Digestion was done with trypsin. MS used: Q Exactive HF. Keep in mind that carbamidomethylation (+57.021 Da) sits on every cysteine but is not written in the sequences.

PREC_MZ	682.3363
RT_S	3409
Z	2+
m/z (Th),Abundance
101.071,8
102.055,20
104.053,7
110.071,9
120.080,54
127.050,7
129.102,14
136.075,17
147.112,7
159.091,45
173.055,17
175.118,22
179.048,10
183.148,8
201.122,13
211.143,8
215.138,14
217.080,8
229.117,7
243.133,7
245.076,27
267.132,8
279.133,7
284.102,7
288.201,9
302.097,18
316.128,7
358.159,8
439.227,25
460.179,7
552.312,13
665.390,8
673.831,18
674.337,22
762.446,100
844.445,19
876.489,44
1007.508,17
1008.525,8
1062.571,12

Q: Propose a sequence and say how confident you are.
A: GDEWNPLITYR
Confidence: 99%

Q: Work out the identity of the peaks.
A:
immonium E	102.06
immonium Y	136.08
immonium W	159.09
b2	173.06
y1	175.12
int PL-28	183.15
int PL	211.14
int IT	215.14
int DE-28	217.08
int DE	245.08
b3	302.10
int EW	316.13
y3	439.23
y4	552.31
y5	665.39
y6	762.45
y7	876.49
y8	1062.57

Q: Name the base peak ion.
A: The ion at m/z 762.446 is y6, corresponding to the last 6 residues (PLITYR), charge 1+.